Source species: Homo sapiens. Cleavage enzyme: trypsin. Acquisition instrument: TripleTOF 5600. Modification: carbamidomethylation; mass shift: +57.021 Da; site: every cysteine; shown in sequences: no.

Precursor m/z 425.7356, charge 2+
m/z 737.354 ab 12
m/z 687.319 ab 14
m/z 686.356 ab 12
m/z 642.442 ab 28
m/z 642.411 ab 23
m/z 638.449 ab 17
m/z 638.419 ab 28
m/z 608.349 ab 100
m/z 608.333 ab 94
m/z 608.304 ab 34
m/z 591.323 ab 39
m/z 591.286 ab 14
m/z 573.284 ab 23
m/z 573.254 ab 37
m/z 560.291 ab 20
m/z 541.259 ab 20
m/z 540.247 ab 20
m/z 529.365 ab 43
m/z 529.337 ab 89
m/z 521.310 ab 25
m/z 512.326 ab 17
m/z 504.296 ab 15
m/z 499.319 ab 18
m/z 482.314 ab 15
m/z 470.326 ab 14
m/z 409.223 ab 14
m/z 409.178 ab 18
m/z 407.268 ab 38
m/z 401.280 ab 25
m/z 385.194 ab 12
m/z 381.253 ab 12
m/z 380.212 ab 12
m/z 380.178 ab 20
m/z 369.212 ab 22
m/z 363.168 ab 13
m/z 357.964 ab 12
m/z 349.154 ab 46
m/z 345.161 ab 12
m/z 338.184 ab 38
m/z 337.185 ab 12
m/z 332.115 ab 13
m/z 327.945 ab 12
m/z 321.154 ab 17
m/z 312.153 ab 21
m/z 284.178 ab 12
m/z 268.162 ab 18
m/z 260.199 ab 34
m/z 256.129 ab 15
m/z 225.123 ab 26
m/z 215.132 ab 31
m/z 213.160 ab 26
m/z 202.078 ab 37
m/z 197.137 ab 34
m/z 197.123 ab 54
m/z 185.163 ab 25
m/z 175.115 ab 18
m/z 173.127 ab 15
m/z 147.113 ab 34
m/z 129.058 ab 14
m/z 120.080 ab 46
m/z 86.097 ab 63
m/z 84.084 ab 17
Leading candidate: EISNFLK [98%]
Modified residues: none; Elemental formula: C39H63N9O12; Calculated monoisotopic mass: 849.4596 Da; Bonds covered: 5 of 6; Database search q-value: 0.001; Protein match: Oxysterol-binding protein-related protein 1 (OSBPL1A, Q9BXW6); Precursor neutral mass: 849.457 Da
Peak annotations: 86.097 is Imm-L/I; 120.080 is Imm-F; 147.113 is y1; 225.123 is b2-18; 260.199 is y2; 312.153 is b3-18; 349.154 is SNF internal; 407.268 is y3; 521.310 is y4; 591.286 is b5; 591.323 is y5-17; 608.333 is y5; 686.356 is b6-18